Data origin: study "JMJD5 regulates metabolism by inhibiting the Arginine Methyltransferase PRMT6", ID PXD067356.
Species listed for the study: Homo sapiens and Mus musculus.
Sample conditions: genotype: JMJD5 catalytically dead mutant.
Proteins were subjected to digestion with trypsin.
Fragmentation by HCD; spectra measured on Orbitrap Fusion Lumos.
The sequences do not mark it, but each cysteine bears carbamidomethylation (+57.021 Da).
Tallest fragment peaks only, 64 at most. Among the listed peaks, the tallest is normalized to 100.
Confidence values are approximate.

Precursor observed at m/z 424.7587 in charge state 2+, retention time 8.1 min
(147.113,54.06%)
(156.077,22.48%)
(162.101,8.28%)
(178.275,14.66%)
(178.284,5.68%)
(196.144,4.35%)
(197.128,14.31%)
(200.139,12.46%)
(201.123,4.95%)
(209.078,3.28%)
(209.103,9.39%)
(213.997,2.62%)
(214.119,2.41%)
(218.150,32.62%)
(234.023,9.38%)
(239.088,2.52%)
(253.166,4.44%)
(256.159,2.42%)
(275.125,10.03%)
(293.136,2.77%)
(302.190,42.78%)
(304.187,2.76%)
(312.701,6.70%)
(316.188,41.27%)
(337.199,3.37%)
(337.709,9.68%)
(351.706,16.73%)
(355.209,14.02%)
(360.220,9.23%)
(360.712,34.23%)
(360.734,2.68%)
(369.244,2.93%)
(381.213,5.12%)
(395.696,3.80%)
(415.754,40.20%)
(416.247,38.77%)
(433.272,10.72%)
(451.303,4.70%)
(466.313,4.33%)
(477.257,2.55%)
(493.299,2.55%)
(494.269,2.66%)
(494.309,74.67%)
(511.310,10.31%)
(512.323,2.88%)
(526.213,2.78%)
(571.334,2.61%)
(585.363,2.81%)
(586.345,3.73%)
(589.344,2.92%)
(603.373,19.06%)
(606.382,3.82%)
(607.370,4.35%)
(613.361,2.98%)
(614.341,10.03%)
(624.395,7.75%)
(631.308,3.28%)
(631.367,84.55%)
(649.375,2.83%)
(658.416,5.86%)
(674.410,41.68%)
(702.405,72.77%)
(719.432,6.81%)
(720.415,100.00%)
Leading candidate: [Gln->pyro-Glu]-QLLRHAK, probability 99%
PTMs: cyclisation to pyroglutamate on the N-terminus
Formula: C38H65N13O9
Intensity explained: 64%
Bonds covered: 6 of 6
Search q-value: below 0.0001
Measured neutral mass: 847.503 Da
Fragment annotation: {"y1": 147.113, "y2": 218.150, "y3": 355.209, "y4": 511.310, "y4(2+)": 256.159, "y5": 624.395, "y5(2+)": 312.701, "y6(2+)": 369.244, "b4": 494.309, "b5": 631.367, "b5(2+)": 316.188, "b6": 702.405, "b6(2+)": 351.706, "y2-H2O": 200.139, "y2-NH3": 201.123, "y3-H2O": 337.199, "y4-H2O": 493.299, "y5-NH3": 607.370, "y5-NH3(2+)": 304.187, "b5-H2O": 613.361, "b5-NH3": 614.341, "a2": 197.128, "a4": 466.313, "a5": 603.373, "a6": 674.410, "precursor-H2O(2+)": 415.754, "precursor-NH3(2+)": 416.247, "internal HA": 209.103}